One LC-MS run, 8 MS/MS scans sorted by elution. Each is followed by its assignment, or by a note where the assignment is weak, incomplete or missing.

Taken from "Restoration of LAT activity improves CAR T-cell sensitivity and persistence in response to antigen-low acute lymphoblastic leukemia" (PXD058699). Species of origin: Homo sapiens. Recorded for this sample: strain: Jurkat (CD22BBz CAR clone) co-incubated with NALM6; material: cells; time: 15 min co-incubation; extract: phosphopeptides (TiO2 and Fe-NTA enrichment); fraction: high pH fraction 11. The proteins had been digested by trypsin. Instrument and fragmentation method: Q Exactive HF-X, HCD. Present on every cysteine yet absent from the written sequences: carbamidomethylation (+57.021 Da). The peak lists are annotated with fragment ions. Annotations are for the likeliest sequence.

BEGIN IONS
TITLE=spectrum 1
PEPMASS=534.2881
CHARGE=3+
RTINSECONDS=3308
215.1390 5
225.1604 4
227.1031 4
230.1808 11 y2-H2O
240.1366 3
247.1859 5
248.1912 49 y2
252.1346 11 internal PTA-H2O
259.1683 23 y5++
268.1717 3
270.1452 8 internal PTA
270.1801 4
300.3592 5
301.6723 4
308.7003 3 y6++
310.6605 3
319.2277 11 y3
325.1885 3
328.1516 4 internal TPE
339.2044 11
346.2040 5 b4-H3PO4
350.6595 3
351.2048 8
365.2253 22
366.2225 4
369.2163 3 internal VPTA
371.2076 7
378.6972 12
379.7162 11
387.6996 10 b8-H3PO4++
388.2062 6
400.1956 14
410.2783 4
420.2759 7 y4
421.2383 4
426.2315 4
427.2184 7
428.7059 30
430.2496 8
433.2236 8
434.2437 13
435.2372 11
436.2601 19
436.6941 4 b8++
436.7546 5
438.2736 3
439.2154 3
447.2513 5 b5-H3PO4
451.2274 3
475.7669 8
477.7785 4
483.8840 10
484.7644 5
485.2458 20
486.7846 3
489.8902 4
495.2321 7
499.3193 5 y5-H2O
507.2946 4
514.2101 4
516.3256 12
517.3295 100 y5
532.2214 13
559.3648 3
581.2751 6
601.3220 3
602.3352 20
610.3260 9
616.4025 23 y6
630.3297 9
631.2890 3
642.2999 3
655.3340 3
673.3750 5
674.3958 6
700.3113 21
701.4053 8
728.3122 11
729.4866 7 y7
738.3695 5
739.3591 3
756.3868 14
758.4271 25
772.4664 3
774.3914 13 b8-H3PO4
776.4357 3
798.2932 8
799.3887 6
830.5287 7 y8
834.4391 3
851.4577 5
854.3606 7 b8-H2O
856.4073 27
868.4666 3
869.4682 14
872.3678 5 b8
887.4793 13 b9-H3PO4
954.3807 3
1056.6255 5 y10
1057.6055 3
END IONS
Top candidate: S(ph)SGK(+4)TPETLVPTAPK(+4) (confidence 40%); or SS(ph)GK(+4)TPETLVPTAPK(+4) (confidence 30%); or SSGK(+4)T(ph)PETLVPTAPK(+4) (confidence 25%)
Same sequence; the site is what is uncertain.
Source protein: Mediator of DNA damage checkpoint protein 1 (MDC1, Q14676)
Observed mass: 1599.842 Da

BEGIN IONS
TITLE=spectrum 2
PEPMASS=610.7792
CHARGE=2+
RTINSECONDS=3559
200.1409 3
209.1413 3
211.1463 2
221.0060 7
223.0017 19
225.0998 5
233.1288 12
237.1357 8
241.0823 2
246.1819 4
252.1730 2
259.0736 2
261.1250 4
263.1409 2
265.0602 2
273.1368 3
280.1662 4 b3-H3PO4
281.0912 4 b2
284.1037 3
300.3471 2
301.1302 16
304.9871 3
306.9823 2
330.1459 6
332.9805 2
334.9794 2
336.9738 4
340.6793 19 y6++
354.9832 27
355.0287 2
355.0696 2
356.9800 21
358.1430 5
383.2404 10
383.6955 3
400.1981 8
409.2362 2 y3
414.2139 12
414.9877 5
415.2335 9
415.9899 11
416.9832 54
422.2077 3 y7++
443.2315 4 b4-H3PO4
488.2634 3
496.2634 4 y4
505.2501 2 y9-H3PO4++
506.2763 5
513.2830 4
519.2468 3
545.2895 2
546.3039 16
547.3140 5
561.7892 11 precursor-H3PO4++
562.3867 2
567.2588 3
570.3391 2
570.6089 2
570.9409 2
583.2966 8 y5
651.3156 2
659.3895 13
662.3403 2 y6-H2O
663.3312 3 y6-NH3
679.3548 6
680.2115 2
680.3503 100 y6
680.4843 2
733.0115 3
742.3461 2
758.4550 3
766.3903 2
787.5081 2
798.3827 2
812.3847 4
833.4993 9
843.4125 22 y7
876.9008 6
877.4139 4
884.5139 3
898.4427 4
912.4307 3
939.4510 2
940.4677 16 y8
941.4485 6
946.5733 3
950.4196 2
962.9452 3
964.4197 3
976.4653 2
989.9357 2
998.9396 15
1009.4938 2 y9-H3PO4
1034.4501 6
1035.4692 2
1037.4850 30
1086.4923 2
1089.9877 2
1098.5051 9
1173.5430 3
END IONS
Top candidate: LS(ph)PYPSSPMR(+6) (confidence 99%)
Calculated mass: 1219.5404 Da
Source protein: WD repeat-containing protein 47 (WDR47, O94967)
Observed mass: 1219.544 Da

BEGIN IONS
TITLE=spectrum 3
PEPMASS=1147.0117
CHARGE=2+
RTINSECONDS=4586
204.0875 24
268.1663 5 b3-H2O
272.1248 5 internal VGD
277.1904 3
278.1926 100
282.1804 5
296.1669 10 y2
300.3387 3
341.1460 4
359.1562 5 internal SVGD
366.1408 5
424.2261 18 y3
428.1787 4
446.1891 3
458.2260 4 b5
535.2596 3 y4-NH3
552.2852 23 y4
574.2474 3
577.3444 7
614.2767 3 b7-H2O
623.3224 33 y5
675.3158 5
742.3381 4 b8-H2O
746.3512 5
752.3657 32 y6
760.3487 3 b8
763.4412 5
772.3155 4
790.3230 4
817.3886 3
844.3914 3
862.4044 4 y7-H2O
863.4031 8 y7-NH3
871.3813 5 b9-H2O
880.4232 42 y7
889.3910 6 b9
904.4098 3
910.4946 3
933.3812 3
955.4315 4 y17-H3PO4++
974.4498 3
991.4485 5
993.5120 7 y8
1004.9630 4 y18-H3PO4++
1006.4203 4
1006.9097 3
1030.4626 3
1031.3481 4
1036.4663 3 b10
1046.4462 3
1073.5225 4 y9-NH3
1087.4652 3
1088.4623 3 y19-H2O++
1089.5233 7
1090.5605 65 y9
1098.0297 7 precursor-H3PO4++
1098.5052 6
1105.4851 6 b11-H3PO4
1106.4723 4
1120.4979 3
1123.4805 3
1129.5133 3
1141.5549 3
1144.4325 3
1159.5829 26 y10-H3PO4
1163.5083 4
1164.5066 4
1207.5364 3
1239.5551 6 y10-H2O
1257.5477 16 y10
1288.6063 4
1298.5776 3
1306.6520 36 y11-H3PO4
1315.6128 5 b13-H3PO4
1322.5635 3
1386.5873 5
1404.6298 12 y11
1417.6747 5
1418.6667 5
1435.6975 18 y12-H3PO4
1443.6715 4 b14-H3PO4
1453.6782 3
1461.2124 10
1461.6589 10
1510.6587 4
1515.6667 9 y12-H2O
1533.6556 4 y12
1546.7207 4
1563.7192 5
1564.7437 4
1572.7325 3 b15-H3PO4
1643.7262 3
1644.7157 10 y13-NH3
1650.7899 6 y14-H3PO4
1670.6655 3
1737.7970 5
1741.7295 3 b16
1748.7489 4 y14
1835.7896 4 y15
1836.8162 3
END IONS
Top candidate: VSVGDSSQEFS(ph)PIQEAQQDR(+6) (confidence 99%)
Calculated mass: 2292.0003 Da
Source protein: AP-4 complex accessory subunit RUSC2 (RUSC2, Q8N2Y8)
Observed mass: 2292.009 Da

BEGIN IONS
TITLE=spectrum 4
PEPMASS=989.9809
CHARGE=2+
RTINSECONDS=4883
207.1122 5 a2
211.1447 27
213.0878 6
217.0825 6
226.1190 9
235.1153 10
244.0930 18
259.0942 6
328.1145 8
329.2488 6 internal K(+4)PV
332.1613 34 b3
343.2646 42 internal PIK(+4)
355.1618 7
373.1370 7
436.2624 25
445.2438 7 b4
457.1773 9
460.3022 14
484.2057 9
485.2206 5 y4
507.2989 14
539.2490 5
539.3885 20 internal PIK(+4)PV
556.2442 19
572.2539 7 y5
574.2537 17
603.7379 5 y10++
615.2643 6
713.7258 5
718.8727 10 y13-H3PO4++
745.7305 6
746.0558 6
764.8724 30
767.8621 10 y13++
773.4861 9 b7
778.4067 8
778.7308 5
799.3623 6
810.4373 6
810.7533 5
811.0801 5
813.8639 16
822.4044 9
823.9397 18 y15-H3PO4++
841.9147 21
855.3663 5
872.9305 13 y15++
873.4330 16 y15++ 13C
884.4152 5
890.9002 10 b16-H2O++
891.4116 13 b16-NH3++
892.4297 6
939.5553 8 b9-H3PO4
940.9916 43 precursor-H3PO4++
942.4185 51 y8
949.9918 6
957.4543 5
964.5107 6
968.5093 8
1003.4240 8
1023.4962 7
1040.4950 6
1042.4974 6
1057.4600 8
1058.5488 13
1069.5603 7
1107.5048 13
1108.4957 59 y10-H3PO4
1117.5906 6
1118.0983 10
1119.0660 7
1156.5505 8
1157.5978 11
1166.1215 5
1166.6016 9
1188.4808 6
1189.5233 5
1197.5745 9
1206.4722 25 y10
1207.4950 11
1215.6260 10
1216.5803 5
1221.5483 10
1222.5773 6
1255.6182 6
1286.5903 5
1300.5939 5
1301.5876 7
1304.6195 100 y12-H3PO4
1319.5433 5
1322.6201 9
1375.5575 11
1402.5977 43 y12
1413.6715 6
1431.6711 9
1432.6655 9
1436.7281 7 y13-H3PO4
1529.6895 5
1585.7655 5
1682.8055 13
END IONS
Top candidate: SFPIK(+4)PVPS(ph)PSWSGSCR(+6) (confidence 99%)
Calculated mass: 1977.9417 Da
Source protein: Sentrin-specific protease 1 (SENP1, Q9P0U3)
Observed mass: 1977.947 Da

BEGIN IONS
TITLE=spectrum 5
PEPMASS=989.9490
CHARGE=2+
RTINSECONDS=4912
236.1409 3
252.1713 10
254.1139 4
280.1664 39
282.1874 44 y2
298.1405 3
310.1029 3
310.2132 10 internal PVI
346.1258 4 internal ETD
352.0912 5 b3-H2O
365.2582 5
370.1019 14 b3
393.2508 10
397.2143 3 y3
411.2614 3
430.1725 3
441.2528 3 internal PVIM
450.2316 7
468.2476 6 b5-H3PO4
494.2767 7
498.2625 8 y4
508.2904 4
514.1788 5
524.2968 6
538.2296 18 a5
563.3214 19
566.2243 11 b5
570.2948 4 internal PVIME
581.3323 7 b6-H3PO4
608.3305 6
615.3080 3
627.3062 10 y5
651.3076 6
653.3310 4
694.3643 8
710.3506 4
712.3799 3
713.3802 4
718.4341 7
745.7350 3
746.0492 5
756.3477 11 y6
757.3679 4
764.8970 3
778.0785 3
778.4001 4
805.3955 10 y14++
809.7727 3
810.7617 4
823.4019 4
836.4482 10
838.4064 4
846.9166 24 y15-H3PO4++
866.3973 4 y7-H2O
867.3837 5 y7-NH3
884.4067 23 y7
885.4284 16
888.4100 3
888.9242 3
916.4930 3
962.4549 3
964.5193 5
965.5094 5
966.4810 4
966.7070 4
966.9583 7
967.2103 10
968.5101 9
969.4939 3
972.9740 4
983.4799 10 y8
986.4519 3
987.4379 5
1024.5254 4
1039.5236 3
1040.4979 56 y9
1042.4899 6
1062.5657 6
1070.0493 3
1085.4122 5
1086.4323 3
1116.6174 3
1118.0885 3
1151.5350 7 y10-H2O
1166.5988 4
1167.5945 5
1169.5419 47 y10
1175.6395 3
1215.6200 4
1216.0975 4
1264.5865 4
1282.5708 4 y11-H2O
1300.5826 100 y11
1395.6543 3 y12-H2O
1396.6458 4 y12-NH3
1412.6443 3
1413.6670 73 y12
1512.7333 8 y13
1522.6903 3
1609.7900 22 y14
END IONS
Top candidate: TST(ph)PVIMEGVQEETDTR(+6) (confidence 90%)
Calculated mass: 1977.8698 Da
Source protein: Biorientation of chromosomes in cell division protein 1-like 1 (BOD1L1, Q8NFC6)
Observed mass: 1977.883 Da

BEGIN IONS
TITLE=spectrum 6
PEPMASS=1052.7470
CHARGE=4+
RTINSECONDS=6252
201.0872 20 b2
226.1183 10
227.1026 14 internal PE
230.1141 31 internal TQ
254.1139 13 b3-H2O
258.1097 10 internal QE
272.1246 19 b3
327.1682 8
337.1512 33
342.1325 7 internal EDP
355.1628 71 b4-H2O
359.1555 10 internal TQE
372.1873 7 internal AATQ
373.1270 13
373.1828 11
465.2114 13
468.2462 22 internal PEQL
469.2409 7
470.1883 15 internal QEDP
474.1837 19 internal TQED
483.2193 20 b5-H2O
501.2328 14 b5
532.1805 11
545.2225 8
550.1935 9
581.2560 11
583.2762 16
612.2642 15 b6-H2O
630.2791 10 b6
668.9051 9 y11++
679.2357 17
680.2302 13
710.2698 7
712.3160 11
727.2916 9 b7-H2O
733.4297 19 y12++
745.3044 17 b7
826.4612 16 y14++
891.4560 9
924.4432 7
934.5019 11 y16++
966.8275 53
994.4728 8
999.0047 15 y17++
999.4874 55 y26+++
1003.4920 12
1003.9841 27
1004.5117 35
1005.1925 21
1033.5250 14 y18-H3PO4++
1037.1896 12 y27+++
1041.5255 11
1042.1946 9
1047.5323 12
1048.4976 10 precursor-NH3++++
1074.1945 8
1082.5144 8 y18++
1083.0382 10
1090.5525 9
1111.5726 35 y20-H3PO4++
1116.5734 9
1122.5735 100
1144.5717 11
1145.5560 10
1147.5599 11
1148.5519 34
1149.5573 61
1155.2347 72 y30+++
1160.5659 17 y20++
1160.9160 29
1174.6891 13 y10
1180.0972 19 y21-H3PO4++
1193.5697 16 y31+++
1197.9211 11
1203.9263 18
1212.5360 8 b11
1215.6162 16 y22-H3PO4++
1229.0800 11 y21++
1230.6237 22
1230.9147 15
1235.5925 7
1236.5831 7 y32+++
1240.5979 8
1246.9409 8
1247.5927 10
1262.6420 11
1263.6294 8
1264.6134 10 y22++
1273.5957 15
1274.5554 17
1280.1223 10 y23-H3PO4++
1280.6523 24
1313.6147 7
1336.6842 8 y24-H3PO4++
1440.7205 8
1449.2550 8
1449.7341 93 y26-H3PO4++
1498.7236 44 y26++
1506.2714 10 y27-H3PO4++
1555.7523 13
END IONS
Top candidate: EAATQEDPEQLPELEAHGVS(ph)ESEGEER(+6)PVAEEEILLR(+6) (confidence 95%)
Calculated mass: 4206.9521 Da
Source protein: U3 small nucleolar RNA-associated protein 14 homolog A (UTP14A, Q9BVJ6)
Observed mass: 4206.959 Da

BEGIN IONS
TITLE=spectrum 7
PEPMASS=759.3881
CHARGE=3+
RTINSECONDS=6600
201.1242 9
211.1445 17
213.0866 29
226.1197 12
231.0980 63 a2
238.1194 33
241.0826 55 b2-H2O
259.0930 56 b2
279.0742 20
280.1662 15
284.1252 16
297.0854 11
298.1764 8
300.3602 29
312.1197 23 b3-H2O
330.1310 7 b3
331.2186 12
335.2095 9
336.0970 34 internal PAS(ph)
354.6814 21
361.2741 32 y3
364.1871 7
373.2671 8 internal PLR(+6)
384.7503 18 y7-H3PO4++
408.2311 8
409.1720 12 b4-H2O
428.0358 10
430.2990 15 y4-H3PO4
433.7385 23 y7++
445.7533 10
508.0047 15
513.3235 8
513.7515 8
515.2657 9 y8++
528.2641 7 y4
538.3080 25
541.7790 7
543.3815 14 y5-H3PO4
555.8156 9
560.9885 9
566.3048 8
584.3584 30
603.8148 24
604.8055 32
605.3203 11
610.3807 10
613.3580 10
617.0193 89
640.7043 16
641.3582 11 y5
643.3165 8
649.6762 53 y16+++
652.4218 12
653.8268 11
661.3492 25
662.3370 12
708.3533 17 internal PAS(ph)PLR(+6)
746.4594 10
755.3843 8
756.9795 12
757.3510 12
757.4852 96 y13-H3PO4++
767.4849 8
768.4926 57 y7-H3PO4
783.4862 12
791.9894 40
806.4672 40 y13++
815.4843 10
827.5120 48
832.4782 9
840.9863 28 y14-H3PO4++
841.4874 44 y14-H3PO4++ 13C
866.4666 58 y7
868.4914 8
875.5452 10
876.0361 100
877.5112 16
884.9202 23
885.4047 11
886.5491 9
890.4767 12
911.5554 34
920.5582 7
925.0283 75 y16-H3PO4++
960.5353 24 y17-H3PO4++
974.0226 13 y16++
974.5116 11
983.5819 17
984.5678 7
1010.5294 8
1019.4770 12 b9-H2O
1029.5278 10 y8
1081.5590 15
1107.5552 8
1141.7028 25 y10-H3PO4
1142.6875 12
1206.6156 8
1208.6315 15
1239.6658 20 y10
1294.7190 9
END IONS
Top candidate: EEAPAS(ph)PLR(+6)PLYPQIS(ph)PLK(+4) (confidence 99%)
Calculated mass: 2275.1300 Da
Source protein: Forkhead box protein K1 (FOXK1, P85037)
Observed mass: 2275.142 Da

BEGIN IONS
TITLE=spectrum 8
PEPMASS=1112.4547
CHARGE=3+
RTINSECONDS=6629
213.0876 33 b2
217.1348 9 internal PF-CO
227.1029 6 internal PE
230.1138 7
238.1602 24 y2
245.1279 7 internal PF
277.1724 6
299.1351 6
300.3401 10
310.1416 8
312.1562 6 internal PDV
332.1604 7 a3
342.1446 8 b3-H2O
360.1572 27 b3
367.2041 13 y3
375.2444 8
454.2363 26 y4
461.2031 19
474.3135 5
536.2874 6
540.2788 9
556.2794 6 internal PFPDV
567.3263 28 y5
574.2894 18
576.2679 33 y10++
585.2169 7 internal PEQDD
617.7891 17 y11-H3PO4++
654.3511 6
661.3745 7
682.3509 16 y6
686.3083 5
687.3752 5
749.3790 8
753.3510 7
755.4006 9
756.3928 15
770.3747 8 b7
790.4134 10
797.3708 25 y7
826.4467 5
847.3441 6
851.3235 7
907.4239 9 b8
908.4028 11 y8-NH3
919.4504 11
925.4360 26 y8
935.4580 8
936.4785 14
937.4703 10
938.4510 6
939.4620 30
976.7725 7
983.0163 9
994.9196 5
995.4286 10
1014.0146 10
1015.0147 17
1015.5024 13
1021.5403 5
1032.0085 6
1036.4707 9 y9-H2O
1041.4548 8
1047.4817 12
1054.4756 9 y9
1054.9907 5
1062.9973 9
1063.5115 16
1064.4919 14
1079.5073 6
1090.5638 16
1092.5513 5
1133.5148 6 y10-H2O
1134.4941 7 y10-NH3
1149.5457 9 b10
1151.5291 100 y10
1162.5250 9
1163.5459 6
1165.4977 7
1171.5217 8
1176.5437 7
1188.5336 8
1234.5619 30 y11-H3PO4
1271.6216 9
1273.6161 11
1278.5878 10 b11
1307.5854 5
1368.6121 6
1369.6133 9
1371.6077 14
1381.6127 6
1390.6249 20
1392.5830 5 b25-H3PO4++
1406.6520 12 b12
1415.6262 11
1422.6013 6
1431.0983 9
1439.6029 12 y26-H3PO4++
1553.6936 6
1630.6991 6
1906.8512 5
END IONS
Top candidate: DPFPDVVHLEEQDS(ph)GGSNT(ph)PEQDDLSEGR(+6) (confidence 50%); or DPFPDVVHLEEQDSGGS(ph)NT(ph)PEQDDLSEGR(+6) (confidence 40%); or DPFPDVVHLEEQDS(ph)GGS(ph)NTPEQDDLSEGR(+6) (confidence 5%)
Same sequence; the site is what is uncertain.
Source protein: Microtubule-associated serine/threonine-protein kinase 1 (MAST1, Q9Y2H9)
Observed mass: 3334.342 Da